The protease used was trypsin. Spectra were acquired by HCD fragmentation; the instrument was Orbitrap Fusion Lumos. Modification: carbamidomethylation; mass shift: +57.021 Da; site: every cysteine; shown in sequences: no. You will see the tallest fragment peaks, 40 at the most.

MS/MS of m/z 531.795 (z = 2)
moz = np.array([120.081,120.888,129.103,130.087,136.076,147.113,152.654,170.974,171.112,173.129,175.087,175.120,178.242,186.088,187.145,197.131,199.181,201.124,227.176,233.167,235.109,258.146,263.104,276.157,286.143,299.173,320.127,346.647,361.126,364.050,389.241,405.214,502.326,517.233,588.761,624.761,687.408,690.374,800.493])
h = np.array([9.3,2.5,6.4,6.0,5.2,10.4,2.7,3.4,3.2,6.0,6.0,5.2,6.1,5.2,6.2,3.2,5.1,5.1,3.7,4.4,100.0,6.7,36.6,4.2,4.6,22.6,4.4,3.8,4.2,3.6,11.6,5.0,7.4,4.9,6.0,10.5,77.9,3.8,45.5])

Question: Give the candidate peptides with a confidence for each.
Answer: DFIGQLLEK, near certain, 99%

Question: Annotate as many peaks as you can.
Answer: immonium F (120.081), y1-H2O (129.103), y1-NH3 (130.087), y1 (147.113), internal IG (171.112), internal GQ (186.088), internal LL-CO (199.181), internal LL (227.176), a2 (235.109), y2-H2O (258.146), b2 (263.104), y2 (276.157), internal IGQ (299.173), y3 (389.241), y4 (502.326), y6 (687.408), y7 (800.493)

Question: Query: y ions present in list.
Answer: y1, y2, y3, y4, y6 and y7.

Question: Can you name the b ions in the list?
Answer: b2.

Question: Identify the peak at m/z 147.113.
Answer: That's y1 at m/z 147.113, in other words the last residue (K), charge 1+.

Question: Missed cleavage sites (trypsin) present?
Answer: Zero missed sites.